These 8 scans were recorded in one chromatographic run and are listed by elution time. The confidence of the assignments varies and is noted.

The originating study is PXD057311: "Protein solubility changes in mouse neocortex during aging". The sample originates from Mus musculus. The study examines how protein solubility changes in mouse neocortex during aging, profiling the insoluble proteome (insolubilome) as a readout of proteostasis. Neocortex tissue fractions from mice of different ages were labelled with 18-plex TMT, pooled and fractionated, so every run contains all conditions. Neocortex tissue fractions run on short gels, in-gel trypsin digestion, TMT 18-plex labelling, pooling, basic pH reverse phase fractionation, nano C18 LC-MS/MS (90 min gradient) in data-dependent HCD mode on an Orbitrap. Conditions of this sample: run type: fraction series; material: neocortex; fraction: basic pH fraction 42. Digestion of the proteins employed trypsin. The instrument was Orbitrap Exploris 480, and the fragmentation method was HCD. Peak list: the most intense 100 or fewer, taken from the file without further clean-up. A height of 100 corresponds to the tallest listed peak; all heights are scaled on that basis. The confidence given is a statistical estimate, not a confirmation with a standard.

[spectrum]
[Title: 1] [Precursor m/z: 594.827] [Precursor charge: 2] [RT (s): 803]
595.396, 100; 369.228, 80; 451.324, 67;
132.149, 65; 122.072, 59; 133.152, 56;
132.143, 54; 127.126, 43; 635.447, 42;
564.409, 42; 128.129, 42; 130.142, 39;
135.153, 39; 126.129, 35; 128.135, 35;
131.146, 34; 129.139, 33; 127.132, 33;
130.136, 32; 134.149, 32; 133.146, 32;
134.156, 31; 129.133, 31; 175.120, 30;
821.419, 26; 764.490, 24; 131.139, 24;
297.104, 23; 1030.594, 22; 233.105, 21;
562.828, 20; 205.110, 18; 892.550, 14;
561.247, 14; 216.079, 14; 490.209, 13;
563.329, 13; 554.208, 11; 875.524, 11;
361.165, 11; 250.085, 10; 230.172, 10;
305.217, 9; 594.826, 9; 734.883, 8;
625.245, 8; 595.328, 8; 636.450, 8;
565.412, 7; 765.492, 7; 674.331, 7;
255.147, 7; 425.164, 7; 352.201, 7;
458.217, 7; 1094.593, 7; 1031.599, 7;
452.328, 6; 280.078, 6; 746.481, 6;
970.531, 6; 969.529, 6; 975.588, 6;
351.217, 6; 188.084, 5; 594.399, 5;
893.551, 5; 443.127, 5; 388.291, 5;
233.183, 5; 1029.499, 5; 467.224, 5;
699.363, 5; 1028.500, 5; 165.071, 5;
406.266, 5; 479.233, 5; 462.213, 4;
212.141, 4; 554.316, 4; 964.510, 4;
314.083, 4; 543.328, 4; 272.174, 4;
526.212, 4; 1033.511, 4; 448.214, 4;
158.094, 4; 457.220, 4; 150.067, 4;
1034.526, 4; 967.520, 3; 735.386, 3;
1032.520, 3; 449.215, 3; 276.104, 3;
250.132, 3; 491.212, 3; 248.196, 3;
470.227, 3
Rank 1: (ac)-MNHSP(ox)LK(tmtpro)
P(correct): 0.70
Runners-up: (ac)-M(ox)NHSPLK(tmtpro), probability 0.15
Same sequence; the site is what is uncertain.
Source protein: Plakophilin-1 (Pkp1, P97350)
Organism: Mus musculus
Observed mass: 1187.639 Da
Fragment annotation, assuming the first:
126.129 → reporter
127.126 → reporter
127.132 → reporter
128.129 → reporter
128.135 → reporter
129.133 → reporter
129.139 → reporter
130.136 → reporter
130.142 → reporter
131.139 → reporter
131.146 → reporter
132.143 → reporter
132.149 → reporter
133.146 → reporter
133.152 → reporter
134.149 → reporter
134.156 → reporter
135.153 → reporter
305.217 → intact tag
425.164 → b(3)
451.324 → y(1)
452.328 → y(1) 13C
564.409 → y(2)
565.412 → y(2) 13C
594.826 → prec++
595.328 → prec++ 13C
625.245 → b(5)
746.481 → y(4)-H2O
764.490 → y(4)
765.492 → y(4) 13C

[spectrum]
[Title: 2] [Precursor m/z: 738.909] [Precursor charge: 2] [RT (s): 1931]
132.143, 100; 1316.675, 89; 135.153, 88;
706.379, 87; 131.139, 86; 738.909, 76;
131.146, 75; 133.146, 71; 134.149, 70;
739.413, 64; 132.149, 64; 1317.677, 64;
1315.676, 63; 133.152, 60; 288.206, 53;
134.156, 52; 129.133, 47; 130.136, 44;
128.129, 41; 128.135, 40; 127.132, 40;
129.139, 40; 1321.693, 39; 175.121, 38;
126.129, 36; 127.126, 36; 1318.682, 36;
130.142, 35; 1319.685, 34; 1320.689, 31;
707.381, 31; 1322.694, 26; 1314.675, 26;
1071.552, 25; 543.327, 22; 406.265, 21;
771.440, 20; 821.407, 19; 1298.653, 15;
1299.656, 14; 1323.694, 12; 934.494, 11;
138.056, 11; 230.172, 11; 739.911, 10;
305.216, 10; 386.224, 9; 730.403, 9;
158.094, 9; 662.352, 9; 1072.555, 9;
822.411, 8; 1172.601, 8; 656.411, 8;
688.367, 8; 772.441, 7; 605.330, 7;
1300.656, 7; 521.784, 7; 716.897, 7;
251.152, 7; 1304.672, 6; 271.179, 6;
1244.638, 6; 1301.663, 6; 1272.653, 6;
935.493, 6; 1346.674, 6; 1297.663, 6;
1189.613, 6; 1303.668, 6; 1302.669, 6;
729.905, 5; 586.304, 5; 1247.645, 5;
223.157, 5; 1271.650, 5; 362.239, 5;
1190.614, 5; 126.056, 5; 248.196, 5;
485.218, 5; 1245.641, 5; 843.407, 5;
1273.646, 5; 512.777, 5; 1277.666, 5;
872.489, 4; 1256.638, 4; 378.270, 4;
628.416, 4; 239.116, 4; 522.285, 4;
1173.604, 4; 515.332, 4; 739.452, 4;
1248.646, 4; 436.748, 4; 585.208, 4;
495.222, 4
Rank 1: (tmtpro)-THIDTSTELR
P(correct): 0.99
Cleavages seen: 7 of 9
Source protein: Liprin-alpha-2 (Ppfia2, Q8BSS9)
Organism: Mus musculus
Observed mass: 1475.803 Da
Stretches of unproven order: S6-E8
Fragment annotation:
126.129 → reporter
127.126 → reporter
127.132 → reporter
128.129 → reporter
128.135 → reporter
129.133 → reporter
129.139 → reporter
130.136 → reporter
130.142 → reporter
131.139 → reporter
131.146 → reporter
132.143 → reporter
132.149 → reporter
133.146 → reporter
133.152 → reporter
134.149 → reporter
134.156 → reporter
135.153 → reporter
158.094 → y(1)-NH3
175.121 → y(1)
223.157 → HI-CO internal
251.152 → HI internal
271.179 → y(2)-NH3
288.206 → y(2)
305.216 → intact tag
378.270 → a(1)
406.265 → b(1)
436.748 → b(5)++
515.332 → a(2)
521.784 → b(7)-H2O++
522.285 → b(7)-H2O++ 13C
543.327 → b(2)
586.304 → b(8)-H2O++
605.330 → y(5)
628.416 → a(3)
656.411 → b(3)
688.367 → y(6)-H2O
706.379 → y(6)
707.381 → y(6) 13C
729.905 → prec-H2O++
730.403 → prec-NH3++
738.909 → prec++
739.413 → prec++ 13C
739.911 → prec++ 13C2
771.440 → b(4)
772.441 → b(4) 13C
821.407 → y(7)
822.411 → y(7) 13C
872.489 → b(5)
934.494 → y(8)
935.493 → y(8) 13C
1071.552 → y(9)
1072.555 → y(9) 13C
1189.613 → b(8)
1190.614 → b(8) 13C

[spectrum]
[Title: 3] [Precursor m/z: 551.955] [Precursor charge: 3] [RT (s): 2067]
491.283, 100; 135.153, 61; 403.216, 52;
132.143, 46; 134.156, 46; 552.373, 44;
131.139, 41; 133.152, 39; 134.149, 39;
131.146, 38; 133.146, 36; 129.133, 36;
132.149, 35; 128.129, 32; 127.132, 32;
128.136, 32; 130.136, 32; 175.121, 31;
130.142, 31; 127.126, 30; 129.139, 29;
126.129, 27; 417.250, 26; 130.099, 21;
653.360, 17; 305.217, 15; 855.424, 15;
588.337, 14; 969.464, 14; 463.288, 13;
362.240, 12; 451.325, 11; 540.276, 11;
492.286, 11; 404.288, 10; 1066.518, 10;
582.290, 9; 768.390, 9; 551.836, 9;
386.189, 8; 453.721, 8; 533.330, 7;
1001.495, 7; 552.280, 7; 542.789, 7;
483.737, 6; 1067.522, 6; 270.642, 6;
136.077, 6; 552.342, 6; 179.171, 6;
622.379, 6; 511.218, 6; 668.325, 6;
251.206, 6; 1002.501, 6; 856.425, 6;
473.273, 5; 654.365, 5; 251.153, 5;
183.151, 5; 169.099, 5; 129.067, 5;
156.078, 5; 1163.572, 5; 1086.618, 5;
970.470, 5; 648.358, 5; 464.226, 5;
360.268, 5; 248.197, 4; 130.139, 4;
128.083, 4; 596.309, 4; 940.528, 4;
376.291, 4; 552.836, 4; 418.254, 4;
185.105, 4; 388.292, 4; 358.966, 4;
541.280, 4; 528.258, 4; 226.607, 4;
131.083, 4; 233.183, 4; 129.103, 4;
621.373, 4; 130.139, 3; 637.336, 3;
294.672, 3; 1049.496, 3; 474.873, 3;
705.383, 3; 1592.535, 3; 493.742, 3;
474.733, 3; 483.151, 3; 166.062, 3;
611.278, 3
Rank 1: (tmtpro)-GEPPNSDLHPMR
P(correct): 0.99
Cleavages seen: 10 of 11
Source protein: Serine/threonine-protein kinase 25 (Stk25, Q9Z2W1)
Organism: Mus musculus
Observed mass: 1652.843 Da
Stretches of unproven order: P10-M11
Fragment annotation:
126.129 → reporter
127.126 → reporter
127.132 → reporter
128.129 → reporter
128.136 → reporter
129.133 → reporter
129.139 → reporter
130.136 → reporter
130.139 → reporter
130.139 → reporter
130.142 → reporter
131.139 → reporter
131.146 → reporter
132.143 → reporter
132.149 → reporter
133.146 → reporter
133.152 → reporter
134.149 → reporter
134.156 → reporter
135.153 → reporter
175.121 → y(1)
251.153 → LH internal
270.642 → y(4)++
305.217 → intact tag
362.240 → b(1)
386.189 → y(3)-NH3
403.216 → y(3)
463.288 → a(2)
473.273 → b(2)-H2O
491.283 → b(2)
492.286 → b(2) 13C
511.218 → PPNSD internal
540.276 → y(4)
541.280 → y(4) 13C
582.290 → y(10)++
588.337 → b(3)
653.360 → y(5)
654.365 → y(5) 13C
768.390 → y(6)
855.424 → y(7)
856.425 → y(7) 13C
969.464 → y(8)
970.470 → y(8) 13C
1001.495 → b(7)
1002.501 → b(7) 13C
1049.496 → y(9)-NH3
1066.518 → y(9)
1067.522 → y(9) 13C
1163.572 → y(10)

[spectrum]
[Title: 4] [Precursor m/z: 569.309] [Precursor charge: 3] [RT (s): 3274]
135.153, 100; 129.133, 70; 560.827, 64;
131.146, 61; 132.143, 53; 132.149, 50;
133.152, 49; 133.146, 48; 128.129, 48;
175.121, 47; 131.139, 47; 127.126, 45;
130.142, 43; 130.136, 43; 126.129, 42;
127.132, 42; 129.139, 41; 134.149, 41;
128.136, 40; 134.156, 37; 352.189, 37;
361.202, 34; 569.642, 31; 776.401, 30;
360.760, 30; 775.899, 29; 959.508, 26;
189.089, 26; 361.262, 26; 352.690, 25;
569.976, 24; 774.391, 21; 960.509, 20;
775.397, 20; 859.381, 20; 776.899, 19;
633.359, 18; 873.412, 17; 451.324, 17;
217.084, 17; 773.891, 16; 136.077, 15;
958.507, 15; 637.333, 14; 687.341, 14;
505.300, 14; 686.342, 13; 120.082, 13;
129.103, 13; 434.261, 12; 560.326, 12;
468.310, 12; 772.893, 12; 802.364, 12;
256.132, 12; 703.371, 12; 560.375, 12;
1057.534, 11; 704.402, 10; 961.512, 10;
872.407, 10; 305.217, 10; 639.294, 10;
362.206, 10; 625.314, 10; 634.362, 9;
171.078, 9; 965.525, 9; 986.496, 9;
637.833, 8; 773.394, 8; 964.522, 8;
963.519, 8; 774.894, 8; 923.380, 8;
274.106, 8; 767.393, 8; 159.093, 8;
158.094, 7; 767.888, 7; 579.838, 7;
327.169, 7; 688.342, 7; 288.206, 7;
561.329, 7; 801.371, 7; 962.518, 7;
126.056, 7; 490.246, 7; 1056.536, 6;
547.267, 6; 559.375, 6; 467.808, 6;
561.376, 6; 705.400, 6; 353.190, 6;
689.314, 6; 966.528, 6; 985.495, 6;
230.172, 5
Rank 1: (tmtpro)-EAQALADGREWR
P(correct): 0.99
Cleavages seen: 8 of 11
Source protein: Ecotropic viral integration site 5 like (Evi5l, H3BKQ3)
Organism: Mus musculus
Observed mass: 1704.905 Da
Stretches of unproven order: L5-D7, G8-R9
Fragment annotation:
126.129 → reporter
127.126 → reporter
127.132 → reporter
128.129 → reporter
128.136 → reporter
129.133 → reporter
129.139 → reporter
130.136 → reporter
130.142 → reporter
131.139 → reporter
131.146 → reporter
132.143 → reporter
132.149 → reporter
133.146 → reporter
133.152 → reporter
134.149 → reporter
134.156 → reporter
135.153 → reporter
158.094 → y(1)-NH3
159.093 → imm(W)
175.121 → y(1)
305.217 → intact tag
352.189 → y(5)++
352.690 → y(5)++ 13C
353.190 → y(5)++ 13C2
361.202 → y(2)
362.206 → y(2) 13C
434.261 → b(1)
490.246 → y(3)
505.300 → b(2)
633.359 → b(3)
634.362 → b(3) 13C
686.342 → y(5)-NH3
703.371 → y(5)
704.402 → b(4)
705.400 → b(4) 13C
801.371 → y(6)-NH3
872.407 → y(7)-NH3
985.495 → y(8)-NH3
1056.536 → y(9)-NH3

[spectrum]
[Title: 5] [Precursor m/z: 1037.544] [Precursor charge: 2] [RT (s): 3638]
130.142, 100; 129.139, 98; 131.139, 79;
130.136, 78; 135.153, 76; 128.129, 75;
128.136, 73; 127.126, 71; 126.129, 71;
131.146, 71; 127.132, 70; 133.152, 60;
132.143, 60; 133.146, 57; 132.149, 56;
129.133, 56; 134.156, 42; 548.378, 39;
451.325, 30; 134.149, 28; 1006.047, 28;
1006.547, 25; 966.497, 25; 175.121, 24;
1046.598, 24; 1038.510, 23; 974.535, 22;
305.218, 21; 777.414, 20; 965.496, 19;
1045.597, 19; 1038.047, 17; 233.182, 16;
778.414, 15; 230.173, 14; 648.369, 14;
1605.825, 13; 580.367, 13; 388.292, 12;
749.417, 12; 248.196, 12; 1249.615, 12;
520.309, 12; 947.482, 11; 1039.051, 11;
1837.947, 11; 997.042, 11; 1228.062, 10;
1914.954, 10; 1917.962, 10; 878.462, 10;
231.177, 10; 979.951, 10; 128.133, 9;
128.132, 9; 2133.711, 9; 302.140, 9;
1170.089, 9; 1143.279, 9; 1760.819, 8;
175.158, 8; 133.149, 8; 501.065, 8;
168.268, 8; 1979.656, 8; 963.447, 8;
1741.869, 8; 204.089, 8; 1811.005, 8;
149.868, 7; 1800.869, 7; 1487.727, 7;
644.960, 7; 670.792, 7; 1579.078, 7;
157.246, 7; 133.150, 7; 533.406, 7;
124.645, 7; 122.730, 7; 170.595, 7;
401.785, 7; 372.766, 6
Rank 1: (tmtpro)-TNQETSPGEM(ox)VEK(tmtpro)
P(correct): 0.99
Cleavages seen: 7 of 12
Source protein: DENN domain containing 4A (Dennd4a, E9Q8V6)
Organism: Mus musculus
Observed mass: 2073.073 Da
Stretches of unproven order: T1-N2, P7-V11
Fragment annotation:
126.129 → reporter
127.126 → reporter
127.132 → reporter
128.129 → reporter
128.132 → reporter
128.133 → reporter
128.136 → reporter
129.133 → reporter
129.139 → reporter
130.136 → reporter
130.142 → reporter
131.139 → reporter
131.146 → reporter
132.143 → reporter
132.149 → reporter
133.146 → reporter
133.149 → reporter
133.150 → reporter
133.152 → reporter
134.149 → reporter
134.156 → reporter
135.153 → reporter
305.218 → intact tag
451.325 → y(1)
520.309 → b(2)
580.367 → y(2)
648.369 → b(3)
749.417 → a(4)
777.414 → b(4)
778.414 → b(4) 13C
878.462 → b(5)
947.482 → b(6)-H2O
965.496 → b(6)
1045.597 → y(7)-CH4SO
1046.598 → y(7)-CH4SO 13C

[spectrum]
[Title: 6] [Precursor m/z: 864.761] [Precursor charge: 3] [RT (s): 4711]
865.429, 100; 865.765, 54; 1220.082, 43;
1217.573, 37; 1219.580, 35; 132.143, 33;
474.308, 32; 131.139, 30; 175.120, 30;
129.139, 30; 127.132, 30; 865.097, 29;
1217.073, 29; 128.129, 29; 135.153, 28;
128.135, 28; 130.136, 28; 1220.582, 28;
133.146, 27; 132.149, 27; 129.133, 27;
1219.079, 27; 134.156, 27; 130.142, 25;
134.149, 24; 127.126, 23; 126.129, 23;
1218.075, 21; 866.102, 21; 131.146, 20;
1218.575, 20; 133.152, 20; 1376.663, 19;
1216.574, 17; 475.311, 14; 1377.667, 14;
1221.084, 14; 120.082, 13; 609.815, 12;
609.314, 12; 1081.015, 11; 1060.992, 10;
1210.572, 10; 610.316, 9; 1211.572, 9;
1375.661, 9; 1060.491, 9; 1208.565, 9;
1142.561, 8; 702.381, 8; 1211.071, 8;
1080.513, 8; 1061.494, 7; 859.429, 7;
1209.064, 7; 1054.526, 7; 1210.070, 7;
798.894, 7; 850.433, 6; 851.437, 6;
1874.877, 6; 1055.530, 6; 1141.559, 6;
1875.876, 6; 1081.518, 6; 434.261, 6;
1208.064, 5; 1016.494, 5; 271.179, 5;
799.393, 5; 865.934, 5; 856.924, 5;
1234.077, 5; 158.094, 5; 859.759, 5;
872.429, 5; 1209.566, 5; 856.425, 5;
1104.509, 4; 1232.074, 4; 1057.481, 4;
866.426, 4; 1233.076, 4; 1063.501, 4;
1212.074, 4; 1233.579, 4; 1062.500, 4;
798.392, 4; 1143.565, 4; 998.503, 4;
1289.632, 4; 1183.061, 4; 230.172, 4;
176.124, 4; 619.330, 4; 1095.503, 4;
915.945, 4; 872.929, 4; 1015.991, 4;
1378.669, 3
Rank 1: (tmtpro)-EERPAQSDSFSGFSSSDSVLR
P(correct): 0.99
Cleavages seen: 8 of 20
Source protein: Raftlin-2 (Rftn2, Q8CHX7)
Organism: Mus musculus
Observed mass: 2591.261 Da
Stretches of unproven order: E2-D8, S9-F10, S14-D17, S18-L20
Fragment annotation:
120.082 → imm(F)
126.129 → reporter
127.126 → reporter
127.132 → reporter
128.129 → reporter
128.135 → reporter
129.133 → reporter
129.139 → reporter
130.136 → reporter
130.142 → reporter
131.139 → reporter
131.146 → reporter
132.143 → reporter
132.149 → reporter
133.146 → reporter
133.152 → reporter
134.149 → reporter
134.156 → reporter
135.153 → reporter
158.094 → y(1)-NH3
175.120 → y(1)
176.124 → y(1) 13C
271.179 → y(2)-NH3
434.261 → b(1)
474.308 → y(4)
475.311 → y(4) 13C
609.314 → b(8)++
609.815 → b(8)++ 13C
610.316 → b(8)++ 13C2
702.381 → b(3)-NH3
798.392 → b(12)++
798.894 → b(12)++ 13C
799.393 → b(12)++ 13C2
850.433 → y(8)
851.437 → y(8) 13C
1054.526 → y(10)
1055.530 → y(10) 13C
1141.559 → y(11)
1375.661 → y(13)

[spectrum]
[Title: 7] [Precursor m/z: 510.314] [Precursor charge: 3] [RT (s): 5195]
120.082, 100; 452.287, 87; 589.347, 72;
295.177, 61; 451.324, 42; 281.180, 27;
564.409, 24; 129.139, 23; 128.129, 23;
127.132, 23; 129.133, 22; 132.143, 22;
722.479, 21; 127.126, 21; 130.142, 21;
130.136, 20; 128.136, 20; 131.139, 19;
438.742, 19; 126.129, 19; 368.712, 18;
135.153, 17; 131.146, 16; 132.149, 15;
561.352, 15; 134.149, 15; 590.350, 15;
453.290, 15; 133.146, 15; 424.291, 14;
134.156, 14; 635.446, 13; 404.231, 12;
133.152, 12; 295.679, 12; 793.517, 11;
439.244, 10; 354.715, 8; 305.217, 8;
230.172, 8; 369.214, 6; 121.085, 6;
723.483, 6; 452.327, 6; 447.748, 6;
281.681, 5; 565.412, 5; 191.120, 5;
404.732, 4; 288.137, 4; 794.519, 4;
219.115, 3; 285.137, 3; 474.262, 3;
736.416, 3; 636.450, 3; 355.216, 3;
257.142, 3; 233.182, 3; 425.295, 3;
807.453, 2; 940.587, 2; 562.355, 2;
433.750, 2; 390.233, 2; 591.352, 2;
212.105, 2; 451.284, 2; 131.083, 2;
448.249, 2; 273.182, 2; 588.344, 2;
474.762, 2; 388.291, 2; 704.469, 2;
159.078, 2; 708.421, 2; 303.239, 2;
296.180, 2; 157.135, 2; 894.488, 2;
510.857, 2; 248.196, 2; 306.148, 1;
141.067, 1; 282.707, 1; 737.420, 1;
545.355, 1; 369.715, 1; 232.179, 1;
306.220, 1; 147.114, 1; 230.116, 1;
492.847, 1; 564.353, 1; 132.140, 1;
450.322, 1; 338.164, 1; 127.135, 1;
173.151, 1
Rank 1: (tmtpro)-FHFASALK(tmtpro)
P(correct): 0.99
Cleavages seen: 7 of 7
Observed mass: 1527.920 Da
Stretches of unproven order: none
Fragment annotation:
120.082 → imm(F)
121.085 → imm(F) 13C
126.129 → reporter
127.126 → reporter
127.132 → reporter
127.135 → reporter
128.129 → reporter
128.136 → reporter
129.133 → reporter
129.139 → reporter
130.136 → reporter
130.142 → reporter
131.083 → AS-CO internal
131.139 → reporter
131.146 → reporter
132.140 → reporter
132.143 → reporter
132.149 → reporter
133.146 → reporter
133.152 → reporter
134.149 → reporter
134.156 → reporter
135.153 → reporter
141.067 → AS-H2O internal
159.078 → AS internal
191.120 → FA-CO internal
212.105 → ASA-H2O internal
219.115 → FA internal
230.116 → ASA internal
257.142 → HF-CO internal
282.707 → y(2)++
285.137 → HF internal
288.137 → FAS-H2O internal
295.177 → b(2)++
295.679 → b(2)++ 13C
296.180 → b(2)++ 13C2
305.217 → intact tag
306.148 → FAS internal
306.220 → intact tag 13C
368.712 → b(3)++
369.214 → b(3)++ 13C
369.715 → b(3)++ 13C2
404.231 → b(4)++
404.732 → b(4)++ 13C
424.291 → a(1)
425.295 → a(1) 13C
438.742 → b(5)-H2O++
439.244 → b(5)-H2O++ 13C
447.748 → b(5)++
448.249 → b(5)++ 13C
451.324 → y(1)
452.287 → b(1)
452.327 → y(1) 13C
453.290 → b(1) 13C
474.262 → b(6)-H2O++
474.762 → b(6)-H2O++ 13C
561.352 → a(2)
562.355 → a(2) 13C
564.409 → y(2)
565.412 → y(2) 13C
589.347 → b(2)
590.350 → b(2) 13C
591.352 → b(2) 13C2
635.446 → y(3)
636.450 → y(3) 13C
704.469 → y(4)-H2O
708.421 → a(3)
722.479 → y(4)
723.483 → y(4) 13C
736.416 → b(3)
737.420 → b(3) 13C
793.517 → y(5)
794.519 → y(5) 13C
807.453 → b(4)
894.488 → b(5)
940.587 → y(6)

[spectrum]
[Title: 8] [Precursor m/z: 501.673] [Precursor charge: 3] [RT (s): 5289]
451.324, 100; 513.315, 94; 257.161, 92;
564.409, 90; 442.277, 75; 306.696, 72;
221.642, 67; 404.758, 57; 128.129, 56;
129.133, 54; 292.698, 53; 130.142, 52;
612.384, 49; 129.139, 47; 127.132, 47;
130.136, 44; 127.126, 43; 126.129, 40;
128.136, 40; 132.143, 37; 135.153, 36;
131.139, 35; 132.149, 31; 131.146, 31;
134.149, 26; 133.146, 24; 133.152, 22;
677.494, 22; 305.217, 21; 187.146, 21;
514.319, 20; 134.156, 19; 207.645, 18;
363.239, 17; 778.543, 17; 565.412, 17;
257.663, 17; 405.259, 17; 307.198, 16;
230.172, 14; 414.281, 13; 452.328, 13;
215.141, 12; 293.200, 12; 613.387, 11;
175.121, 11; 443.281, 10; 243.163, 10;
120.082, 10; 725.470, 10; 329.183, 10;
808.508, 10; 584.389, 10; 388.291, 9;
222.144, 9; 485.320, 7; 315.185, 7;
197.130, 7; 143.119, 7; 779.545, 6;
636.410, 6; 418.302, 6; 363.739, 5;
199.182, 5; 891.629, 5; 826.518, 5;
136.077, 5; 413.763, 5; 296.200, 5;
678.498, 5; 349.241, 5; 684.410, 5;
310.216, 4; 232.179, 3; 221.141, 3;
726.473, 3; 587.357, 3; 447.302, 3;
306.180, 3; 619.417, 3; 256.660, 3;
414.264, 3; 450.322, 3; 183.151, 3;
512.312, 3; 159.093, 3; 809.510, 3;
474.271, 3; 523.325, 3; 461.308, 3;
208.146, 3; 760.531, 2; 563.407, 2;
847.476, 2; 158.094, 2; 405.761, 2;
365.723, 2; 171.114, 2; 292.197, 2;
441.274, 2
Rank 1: (tmtpro)-HAVLTLLK(tmtpro)
P(correct): 0.99
Cleavages seen: 7 of 7
Source protein: Tuberin (Tsc2, Q61037)
Organism: Mus musculus
Observed mass: 1501.997 Da
Stretches of unproven order: none
Fragment annotation:
126.129 → reporter
127.126 → reporter
127.132 → reporter
128.129 → reporter
128.136 → reporter
129.133 → reporter
129.139 → reporter
130.136 → reporter
130.142 → reporter
131.139 → reporter
131.146 → reporter
132.143 → reporter
132.149 → reporter
133.146 → reporter
133.152 → reporter
134.149 → reporter
134.156 → reporter
135.153 → reporter
143.119 → AV-CO internal
171.114 → AV internal
187.146 → LT-CO internal
197.130 → LT-H2O internal
215.141 → LT internal
221.642 → b(1)++
222.144 → b(1)++ 13C
257.161 → b(2)++
257.663 → b(2)++ 13C
305.217 → intact tag
306.696 → b(3)++
307.198 → b(3)++ 13C
363.239 → b(4)++
363.739 → b(4)++ 13C
404.758 → b(5)-H2O++
405.259 → b(5)-H2O++ 13C
405.761 → b(5)-H2O++ 13C2
413.763 → b(5)++
414.264 → b(5)++ 13C
414.281 → a(1)
442.277 → b(1)
443.281 → b(1) 13C
451.324 → y(1)
452.328 → y(1) 13C
485.320 → a(2)
513.315 → b(2)
514.319 → b(2) 13C
564.409 → y(2)
565.412 → y(2) 13C
584.389 → a(3)
612.384 → b(3)
613.387 → b(3) 13C
677.494 → y(3)
678.498 → y(3) 13C
725.470 → b(4)
726.473 → b(4) 13C
760.531 → y(4)-H2O
778.543 → y(4)
779.545 → y(4) 13C
808.508 → b(5)-H2O
809.510 → b(5)-H2O 13C
826.518 → b(5)
891.629 → y(5)